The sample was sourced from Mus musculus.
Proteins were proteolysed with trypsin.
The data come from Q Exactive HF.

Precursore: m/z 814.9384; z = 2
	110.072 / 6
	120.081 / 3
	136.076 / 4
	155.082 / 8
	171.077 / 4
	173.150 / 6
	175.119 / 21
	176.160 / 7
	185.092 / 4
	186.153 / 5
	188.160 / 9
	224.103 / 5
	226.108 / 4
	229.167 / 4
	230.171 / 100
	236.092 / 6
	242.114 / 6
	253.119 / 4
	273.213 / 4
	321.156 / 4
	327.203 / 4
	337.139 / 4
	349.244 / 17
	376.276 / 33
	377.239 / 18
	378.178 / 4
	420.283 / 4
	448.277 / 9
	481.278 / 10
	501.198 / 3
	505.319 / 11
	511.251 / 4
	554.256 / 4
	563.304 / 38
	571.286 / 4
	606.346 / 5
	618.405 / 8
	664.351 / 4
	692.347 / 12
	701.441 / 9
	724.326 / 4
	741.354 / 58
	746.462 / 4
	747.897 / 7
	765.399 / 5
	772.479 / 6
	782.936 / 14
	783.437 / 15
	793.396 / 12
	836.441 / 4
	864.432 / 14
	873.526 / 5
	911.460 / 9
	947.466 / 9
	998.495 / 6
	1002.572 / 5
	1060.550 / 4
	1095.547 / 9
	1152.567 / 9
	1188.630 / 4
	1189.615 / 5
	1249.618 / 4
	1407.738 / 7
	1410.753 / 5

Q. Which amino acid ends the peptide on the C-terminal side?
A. Residue: lysine (K).

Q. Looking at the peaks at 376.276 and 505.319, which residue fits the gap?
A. Taking the difference yields 129.043, in agreement with glutamate (E), residue mass 129.043.

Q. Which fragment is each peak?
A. 376.28 [y1 +K[TMT6plex]]; 505.32 [y2 +E]; 618.41 [y3 +L]; 377.24 [b1 +[TMT6plex]-F]; 448.28 [b2 +A]; 563.30 [b3 +D]; 692.35 [b4 +E]; 793.40 [b5 +T]; 864.43 [b6 +A]; 701.44 [y4-CH4SO]; 772.48 [y5-CH4SO]; 873.53 [y6-CH4SO]; 1002.57 [y7-CH4SO]; 1188.63 [y9-CH4SO]; 947.47 [b7-CH4SO]; 1060.55 [b8-CH4SO]; 349.24 [a1]; 420.28 [a2]; 664.35 [a4]; 765.40 [a5]; 836.44 [a6]; 782.94 [prec-CH4SO++]; 120.08 [immonium F]; 230.17 [cleaved tag]; 783.44 [prec-CH4SO++ isotope]

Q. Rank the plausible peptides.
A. [TMT6plex]-FADETAM[Oxidation]LEK[TMT6plex] (0.99)

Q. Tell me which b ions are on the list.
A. b1, b2, b3, b4, b5 and b6.